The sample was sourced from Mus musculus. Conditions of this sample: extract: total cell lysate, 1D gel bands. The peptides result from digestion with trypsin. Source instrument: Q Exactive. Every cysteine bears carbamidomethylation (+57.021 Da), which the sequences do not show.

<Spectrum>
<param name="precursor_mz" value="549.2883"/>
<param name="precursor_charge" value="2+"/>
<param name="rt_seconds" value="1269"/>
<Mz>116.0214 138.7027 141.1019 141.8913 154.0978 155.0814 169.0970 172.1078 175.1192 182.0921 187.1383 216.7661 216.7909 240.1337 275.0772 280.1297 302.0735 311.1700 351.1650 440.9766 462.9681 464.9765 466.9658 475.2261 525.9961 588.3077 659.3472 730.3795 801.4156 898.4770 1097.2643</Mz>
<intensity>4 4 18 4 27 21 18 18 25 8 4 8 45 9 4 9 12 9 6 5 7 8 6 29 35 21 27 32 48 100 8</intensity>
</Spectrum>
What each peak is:
y(9)	898.4770
y(8)	801.4156
y(7)	730.3795
y(4)	475.2261
y(6)	659.3472
y(1)	175.1192
y(5)	588.3077
internal AP	169.0970
a(2)	172.1078
internal AP-CO	141.1019
b(3)-NH3	280.1297
internal APAA	311.1700
internal APA	240.1337
b(2)-H2O	182.0921
b(4)-NH3	351.1650
Top hit: QAPAAALGQDR - 99%
Mods: none | Chemical formula: C45H76N16O16 | Theoretical neutral mass: 1096.5625 Da | Precursor error: -0.4 ppm | Share of listed intensity explained: 65% | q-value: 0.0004 | Organism: Mus musculus | Order not fixed by the main ion series: Q1-A2, G8-D10